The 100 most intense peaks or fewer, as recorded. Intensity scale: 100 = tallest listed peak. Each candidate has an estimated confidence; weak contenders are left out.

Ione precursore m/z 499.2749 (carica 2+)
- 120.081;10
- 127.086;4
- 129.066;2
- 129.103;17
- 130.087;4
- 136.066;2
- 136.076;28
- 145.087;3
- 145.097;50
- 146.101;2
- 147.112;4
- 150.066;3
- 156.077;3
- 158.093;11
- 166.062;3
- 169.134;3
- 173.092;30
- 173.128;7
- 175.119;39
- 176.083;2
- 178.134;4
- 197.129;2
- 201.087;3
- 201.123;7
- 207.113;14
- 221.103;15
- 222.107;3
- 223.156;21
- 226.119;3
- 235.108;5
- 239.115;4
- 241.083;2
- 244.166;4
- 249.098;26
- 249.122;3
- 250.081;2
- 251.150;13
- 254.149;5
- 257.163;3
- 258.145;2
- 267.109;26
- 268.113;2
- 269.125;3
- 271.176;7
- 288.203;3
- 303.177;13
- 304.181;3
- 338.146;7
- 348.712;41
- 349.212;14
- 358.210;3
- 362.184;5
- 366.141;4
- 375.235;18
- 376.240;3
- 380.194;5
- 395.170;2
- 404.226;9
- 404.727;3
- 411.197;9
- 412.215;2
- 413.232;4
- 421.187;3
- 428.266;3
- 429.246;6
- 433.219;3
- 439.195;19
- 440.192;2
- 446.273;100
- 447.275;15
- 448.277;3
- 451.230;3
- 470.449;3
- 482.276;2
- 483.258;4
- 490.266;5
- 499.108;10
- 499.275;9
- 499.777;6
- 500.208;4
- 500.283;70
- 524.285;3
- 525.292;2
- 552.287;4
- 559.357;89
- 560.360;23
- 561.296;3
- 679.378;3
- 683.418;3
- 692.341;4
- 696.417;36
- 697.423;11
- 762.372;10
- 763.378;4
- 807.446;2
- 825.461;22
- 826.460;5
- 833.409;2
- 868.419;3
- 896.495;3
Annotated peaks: 175.119 is y1 | 288.203 is y2 | 375.235 is y3 | 446.273 is y4 | 559.357 is y5 | 696.417 is y6 | 348.712 is y6++ | 825.461 is y7 | 413.232 is y7++ | 896.495 is y8 | 173.092 is b2 | 439.195 is b4 | 412.215 is b8++ | 158.093 is y1-NH3 | 271.176 is y2-NH3 | 358.210 is y3-NH3 | 428.266 is y4-H2O | 429.246 is y4-NH3 | 807.446 is y7-H2O | 404.226 is y7-H2O++ | 421.187 is b4-H2O | 692.341 is b7-H2O | 145.097 is a2 | 411.197 is a4 | 490.266 is prec-H2O++ | 499.275 is prec++ | 173.128 is internal-SL-CO | 201.087 is internal-AE | 201.123 is internal-SL | 223.156 is internal-HI-CO | 239.115 is internal-EH-CO | 249.098 is internal-EH-H2O | 251.150 is internal-HI | 267.109 is internal-EH | 338.146 is internal-AEH | 362.184 is internal-EHI-H2O | 380.194 is internal-EHI | 451.230 is internal-AEHI | 146.101 is a2 iso1 | 268.113 is internal-EH iso1 | 349.212 is y6++ iso1 | 376.240 is y3 iso1 | 404.727 is y7-H2O++ iso1 | 447.275 is y4 iso1 | 448.277 is y4 iso2 | 499.777 is prec++ iso1 | 560.360 is y5 iso1 | 697.423 is y6 iso1 | 826.460 is y7 iso1
Candidates, best first:
1. TAEHIASLR | 99%
Mods: none; Molecular formula: C42H72N14O14; Theoretical neutral mass: 996.5352 Da; Cleavages seen: 8 of 8; Precursor neutral mass: 996.535 Da

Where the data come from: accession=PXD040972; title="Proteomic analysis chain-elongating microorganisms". Conditions of this sample: organism: Clostridium kluyveri-dominated enrichment culture; material: cell pellet; medium: mineral medium. Enzyme: trypsin. Mass spectrometer Q Exactive, fragmentation HCD.